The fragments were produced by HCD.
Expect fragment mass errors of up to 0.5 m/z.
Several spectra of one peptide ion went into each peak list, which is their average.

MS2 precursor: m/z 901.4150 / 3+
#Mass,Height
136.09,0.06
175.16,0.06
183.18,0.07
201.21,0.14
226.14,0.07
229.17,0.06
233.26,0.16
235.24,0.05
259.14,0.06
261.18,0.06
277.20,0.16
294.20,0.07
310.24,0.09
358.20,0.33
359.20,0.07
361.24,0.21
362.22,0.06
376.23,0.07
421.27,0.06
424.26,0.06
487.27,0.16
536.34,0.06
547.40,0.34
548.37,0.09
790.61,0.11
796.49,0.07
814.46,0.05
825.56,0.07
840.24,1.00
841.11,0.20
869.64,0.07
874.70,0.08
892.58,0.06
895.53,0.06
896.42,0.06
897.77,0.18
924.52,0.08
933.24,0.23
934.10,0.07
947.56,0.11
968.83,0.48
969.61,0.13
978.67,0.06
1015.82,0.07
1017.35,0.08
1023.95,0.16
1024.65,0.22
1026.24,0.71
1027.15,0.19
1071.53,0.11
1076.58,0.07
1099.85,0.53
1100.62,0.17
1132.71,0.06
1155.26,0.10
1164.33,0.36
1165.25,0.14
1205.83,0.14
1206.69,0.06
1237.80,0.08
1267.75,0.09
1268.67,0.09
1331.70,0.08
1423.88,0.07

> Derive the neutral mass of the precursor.
By the relation M = (m/z − 1.00728) × 3, M is 2701.223 Da.

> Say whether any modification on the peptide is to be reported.
Yes, as follows: oxidation on M3.

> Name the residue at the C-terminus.
R, arginine.

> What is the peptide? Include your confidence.
EVM[Oxidation]EFDAADVRPHLEWVDGEWR
Chance of being right: 99%

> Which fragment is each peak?
175.16 → y1 +R
361.24 → y2 +W
547.40 → y4 +GE
947.56 → y7 +WVD
1076.58 → y8 +E
1423.88 → y11 +PHL
790.61 → y12 2+ +R
840.24 → y13 2+ +V
897.77 → y14 2+ +D
933.24 → y15 2+ +A
968.83 → y16 2+ +A
1026.24 → y17 2+ +D
1099.85 → y18 2+ +F
1164.33 → y19 2+ +E
1237.80 → y20 2+ +M[Oxidation]
825.56 → y20 3+
229.17 → b2 +EV
376.23 → b3 +M[Oxidation]
1024.65 → b9
1155.26 → y19-H2O 2+
358.20 → b3-H2O
487.27 → b4-H2O
869.64 → b15-H2O 2+
201.21 → a2
895.53 → p-H2O 3+
359.20 → b3-H2O M+1
362.22 → y2 M+1
548.37 → y4 M+1

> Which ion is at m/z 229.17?
Peak at m/z 229.17, assigned b2: the first 2 residues (EV), charge 1+.

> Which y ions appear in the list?
y1, y2, y4, y7, y8, y11, y12, y13, y14, y15, y16, y17, y18, y19 and y20.

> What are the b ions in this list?
b2, b3 and b9.